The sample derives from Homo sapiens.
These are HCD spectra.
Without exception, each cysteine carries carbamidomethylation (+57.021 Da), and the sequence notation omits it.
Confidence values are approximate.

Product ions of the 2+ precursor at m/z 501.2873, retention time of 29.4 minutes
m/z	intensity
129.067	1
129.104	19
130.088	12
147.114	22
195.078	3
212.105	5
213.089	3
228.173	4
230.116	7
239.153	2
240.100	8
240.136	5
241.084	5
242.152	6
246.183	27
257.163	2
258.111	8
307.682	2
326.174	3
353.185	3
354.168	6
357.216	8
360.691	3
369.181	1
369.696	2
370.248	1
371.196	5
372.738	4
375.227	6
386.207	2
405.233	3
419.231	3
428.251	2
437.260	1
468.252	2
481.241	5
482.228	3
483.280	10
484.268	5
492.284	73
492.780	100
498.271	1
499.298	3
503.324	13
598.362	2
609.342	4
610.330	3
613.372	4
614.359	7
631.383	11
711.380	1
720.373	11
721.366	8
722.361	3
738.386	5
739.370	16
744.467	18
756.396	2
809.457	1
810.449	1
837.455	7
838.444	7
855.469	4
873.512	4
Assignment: QEIQKEVK, probability 0.99
Molecular formula: C43H76N12O15
Calculated mass: 1000.5553 Da
Error: +4.7 ppm
Explained intensity: 85%
Source protein: BAG family molecular chaperone regulator 5 (BAG5, Q9UL15)
Residues whose order the peaks leave open: none
Fragment assignments: 147.114 [y1]; 246.183 [y2]; 375.227 [y3]; 503.324 [y4]; 631.383 [y5]; 744.467 [y6]; 372.738 [y6 2+]; 873.512 [y7]; 437.260 [y7 2+]; 258.111 [b2]; 371.196 [b3]; 756.396 [b6]; 855.469 [b7]; 129.104 [y1-H2O]; 130.088 [y1-NH3]; 228.173 [y2-H2O]; 357.216 [y3-H2O]; 613.372 [y5-H2O]; 614.359 [y5-NH3]; 307.682 [y5-NH3 2+]; 428.251 [y7-H2O 2+]; 240.100 [b2-H2O]; 241.084 [b2-NH3]; 353.185 [b3-H2O]; 354.168 [b3-NH3]; 481.241 [b4-H2O]; 482.228 [b4-NH3]; 609.342 [b5-H2O]; 610.330 [b5-NH3]; 738.386 [b6-H2O]; 739.370 [b6-NH3]; 369.696 [b6-H2O 2+]; 837.455 [b7-H2O]; 838.444 [b7-NH3]; 419.231 [b7-H2O 2+]; 230.116 [a2]; 492.284 [parent-H2O 2+]; 492.780 [parent-NH3 2+]; 242.152 [internal IQ]; 257.163 [internal QK]; 370.248 [internal IQK]; 386.207 [internal QKE]